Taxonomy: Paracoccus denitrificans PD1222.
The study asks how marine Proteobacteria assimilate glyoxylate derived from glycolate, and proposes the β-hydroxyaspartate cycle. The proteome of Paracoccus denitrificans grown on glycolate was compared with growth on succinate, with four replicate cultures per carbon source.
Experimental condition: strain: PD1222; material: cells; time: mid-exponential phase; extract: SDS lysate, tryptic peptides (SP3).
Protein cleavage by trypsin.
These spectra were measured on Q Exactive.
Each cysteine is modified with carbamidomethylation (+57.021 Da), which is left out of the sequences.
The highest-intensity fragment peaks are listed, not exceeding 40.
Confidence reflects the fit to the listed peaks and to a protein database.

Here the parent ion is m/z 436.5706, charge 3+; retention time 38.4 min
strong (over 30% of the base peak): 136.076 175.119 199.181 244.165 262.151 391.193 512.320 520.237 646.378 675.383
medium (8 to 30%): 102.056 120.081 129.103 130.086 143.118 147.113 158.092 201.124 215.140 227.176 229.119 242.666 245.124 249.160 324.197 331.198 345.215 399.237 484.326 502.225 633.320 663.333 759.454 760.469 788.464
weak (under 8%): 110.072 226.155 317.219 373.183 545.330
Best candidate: LRELYLEESR - firm, 99%
Chemical formula: C57H94N16O19; Calculated mass: 1306.6881 Da; Cleavages seen: 7 of 9; Taxon: Paracoccus denitrificans; Order not fixed by the main ion series: L1-E3
Assigned peaks: 175.119 (y1+) | 262.151 (y2+) | 391.193 (y3+) | 520.237 (y4+) | 633.320 (y5+) | 399.237 (b3+) | 512.320 (b4+) | 675.383 (b5+) | 788.464 (b6+) | 158.092 (y1-NH3+) | 245.124 (y2-NH3+) | 373.183 (y3-H2O+) | 502.225 (y4-H2O+) | 484.326 (a4+) | 760.469 (a6+) | 102.056 (imm. E) | 136.076 (imm. Y)